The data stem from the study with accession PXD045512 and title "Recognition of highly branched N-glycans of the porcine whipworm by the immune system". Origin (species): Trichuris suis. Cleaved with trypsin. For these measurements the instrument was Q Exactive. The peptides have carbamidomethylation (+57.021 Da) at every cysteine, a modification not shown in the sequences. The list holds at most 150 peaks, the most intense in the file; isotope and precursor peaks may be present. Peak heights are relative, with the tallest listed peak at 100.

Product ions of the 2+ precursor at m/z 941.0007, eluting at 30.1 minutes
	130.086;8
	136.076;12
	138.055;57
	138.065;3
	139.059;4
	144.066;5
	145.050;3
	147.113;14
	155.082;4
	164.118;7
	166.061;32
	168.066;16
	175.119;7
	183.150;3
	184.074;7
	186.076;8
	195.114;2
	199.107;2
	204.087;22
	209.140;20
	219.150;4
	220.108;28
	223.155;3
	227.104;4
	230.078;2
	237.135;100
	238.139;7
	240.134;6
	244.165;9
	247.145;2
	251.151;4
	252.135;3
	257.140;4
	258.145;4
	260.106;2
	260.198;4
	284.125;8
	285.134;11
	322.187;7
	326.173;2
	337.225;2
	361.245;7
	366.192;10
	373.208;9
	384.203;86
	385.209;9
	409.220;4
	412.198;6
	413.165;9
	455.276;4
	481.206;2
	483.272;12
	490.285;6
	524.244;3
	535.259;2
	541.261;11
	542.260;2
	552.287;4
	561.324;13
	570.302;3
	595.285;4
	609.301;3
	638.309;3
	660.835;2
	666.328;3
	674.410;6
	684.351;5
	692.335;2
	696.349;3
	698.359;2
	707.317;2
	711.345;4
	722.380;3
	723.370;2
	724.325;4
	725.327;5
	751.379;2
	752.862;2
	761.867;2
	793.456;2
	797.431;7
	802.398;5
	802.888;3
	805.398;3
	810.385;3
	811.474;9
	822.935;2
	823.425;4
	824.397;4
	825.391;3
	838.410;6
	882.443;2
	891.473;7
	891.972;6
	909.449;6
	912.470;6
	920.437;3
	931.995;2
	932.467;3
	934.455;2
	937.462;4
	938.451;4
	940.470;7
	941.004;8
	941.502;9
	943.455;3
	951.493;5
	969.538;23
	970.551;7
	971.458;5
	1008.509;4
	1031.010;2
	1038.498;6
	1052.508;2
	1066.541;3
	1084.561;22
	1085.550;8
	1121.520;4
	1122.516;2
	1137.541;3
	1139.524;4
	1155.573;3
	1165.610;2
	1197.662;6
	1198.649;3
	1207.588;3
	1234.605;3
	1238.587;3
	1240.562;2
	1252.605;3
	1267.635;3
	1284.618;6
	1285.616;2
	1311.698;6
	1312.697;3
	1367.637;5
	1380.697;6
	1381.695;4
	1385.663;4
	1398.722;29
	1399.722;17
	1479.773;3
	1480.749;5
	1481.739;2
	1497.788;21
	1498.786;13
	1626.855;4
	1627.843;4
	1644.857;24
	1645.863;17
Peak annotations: 130.086 -> y1-NH3, 147.113 -> y1, 209.140 -> a2, 219.150 -> FV-CO internal, 223.155 -> HL-CO internal, 237.135 -> b2, 238.139 -> b2 isotope, 247.145 -> FV internal, 251.151 -> HL internal, 257.140 -> HF-CO internal, 260.198 -> y2, 285.134 -> HF internal, 322.187 -> HLA internal, 361.245 -> y3, 366.192 -> b3-H2O, 384.203 -> b3, 385.209 -> b3 isotope, 409.220 -> GTHL internal, 455.276 -> a4, 483.272 -> b4, 490.285 -> y4, 552.287 -> b5-H2O, 561.324 -> y5, 570.302 -> b5, 595.285 -> b11-H2O++, 660.835 -> b12++, 666.328 -> b6-H2O, 674.410 -> y6, 684.351 -> b6, 696.349 -> b13++, 793.456 -> y7-H2O, 797.431 -> b7, 802.398 -> b15-H2O++, 802.888 -> b15-NH3++, 811.474 -> y7, 822.935 -> y15++, 882.443 -> y16-H2O++, 891.473 -> y16++, 891.972 -> y16++ isotope, 912.470 -> b8, 931.995 -> precursor-H2O++, 932.467 -> precursor-NH3++, 941.004 -> precursor++, 941.502 -> precursor++ isotope, 969.538 -> y9, 1052.508 -> b10-H2O, 1066.541 -> y10-H2O, 1084.561 -> y10, 1197.662 -> y11, 1207.588 -> b11, 1311.698 -> y12, 1312.697 -> y12 isotope, 1380.697 -> y13-H2O, 1381.695 -> y13-H2O isotope, 1398.722 -> y13, 1399.722 -> y13 isotope, 1479.773 -> y14-H2O, 1480.749 -> y14-NH3, 1497.788 -> y14, 1498.786 -> y14 isotope, 1626.855 -> y15-H2O, 1627.843 -> y15-NH3, 1644.857 -> y15, 1645.863 -> y15 isotope
Best candidate: VHFVSNIDGTHLAETLK
Reliability: 99%
Mods: none
Chemical formula: C84H133N23O26
Precursor error: +4.1 ppm
Share of listed intensity explained: 57%
Bond coverage: 15 of 16
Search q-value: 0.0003
Taxon: Trichuris suis
Order not shown by the fragments: G9-T10